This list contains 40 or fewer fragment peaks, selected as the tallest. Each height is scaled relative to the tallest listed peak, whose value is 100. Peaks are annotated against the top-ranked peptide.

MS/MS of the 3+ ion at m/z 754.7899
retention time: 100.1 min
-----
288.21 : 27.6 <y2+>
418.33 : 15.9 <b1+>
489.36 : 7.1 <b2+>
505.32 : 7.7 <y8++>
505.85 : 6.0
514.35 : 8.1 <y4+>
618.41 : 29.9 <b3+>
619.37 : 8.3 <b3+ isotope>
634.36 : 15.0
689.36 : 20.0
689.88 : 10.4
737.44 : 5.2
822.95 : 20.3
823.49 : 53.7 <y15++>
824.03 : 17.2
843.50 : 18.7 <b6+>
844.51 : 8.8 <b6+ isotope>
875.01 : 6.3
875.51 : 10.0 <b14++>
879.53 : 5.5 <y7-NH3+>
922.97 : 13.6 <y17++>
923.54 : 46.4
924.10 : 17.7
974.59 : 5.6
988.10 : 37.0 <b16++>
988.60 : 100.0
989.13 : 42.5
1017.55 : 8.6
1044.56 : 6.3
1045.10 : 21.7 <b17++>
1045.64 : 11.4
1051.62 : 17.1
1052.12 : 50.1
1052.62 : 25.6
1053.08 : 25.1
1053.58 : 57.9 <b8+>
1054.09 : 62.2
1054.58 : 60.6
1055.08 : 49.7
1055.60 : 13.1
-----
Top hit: (+304.21)-IAEPGAPLAELLLRPELR - 0.99
PTMs: a TMTpro tag on the N-terminus
Molecular formula: C97[13C]7H177N25[15N]2O28
Calculated mass: 2261.3432 Da
Share of listed intensity explained: 34%
Bond coverage: 9 of 17
Taxon: Streptomyces formicae
Residues the ladder does not order: P4-A6, P7-L8, A9-E10, L11-R14, P15-E16

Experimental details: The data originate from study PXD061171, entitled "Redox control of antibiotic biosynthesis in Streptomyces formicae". The sample is from Streptomyces formicae. The sample: material: whole-cell biomass; medium: SFM agar; time: 5 days growth. Proteins were cut into peptides with trypsin. The measurements used Orbitrap Eclipse as the mass spectrometer and CID for fragmentation. MS2 resolution: low (0.5 m/z tolerance).